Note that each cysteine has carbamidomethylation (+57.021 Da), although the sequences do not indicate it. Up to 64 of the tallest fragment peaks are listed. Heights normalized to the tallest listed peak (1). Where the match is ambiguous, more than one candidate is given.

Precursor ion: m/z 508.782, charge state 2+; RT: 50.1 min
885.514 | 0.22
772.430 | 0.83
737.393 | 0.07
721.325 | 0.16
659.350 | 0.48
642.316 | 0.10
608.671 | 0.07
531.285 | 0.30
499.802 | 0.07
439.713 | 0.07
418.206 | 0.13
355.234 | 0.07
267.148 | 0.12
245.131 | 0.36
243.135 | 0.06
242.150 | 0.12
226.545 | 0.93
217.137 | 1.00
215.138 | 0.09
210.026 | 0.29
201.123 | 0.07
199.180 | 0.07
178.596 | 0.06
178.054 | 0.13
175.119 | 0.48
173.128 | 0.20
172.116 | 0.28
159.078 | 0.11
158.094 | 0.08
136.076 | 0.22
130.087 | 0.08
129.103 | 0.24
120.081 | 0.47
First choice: MLLQLNER (99%)
Chemical formula: C43H77N13O13S
Calculated mass: 1015.5485 Da
Explained intensity: 52%
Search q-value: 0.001
Neutral mass: 1015.549 Da
Order taken from the database: N6-E7
Peaks accounted for: y1-NH3 (158.094), y1 (175.119), a2 (217.137), internal LQ (242.150), b2 (245.131), internal LLQ (355.234), y3 (418.206), y4 (531.285), y5-NH3 (642.316), y5 (659.350), y6 (772.430), y7 (885.514)

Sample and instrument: Source species: Fomitopsis pinicola. enzyme=trypsin. Data were collected on Orbitrap Exploris 480.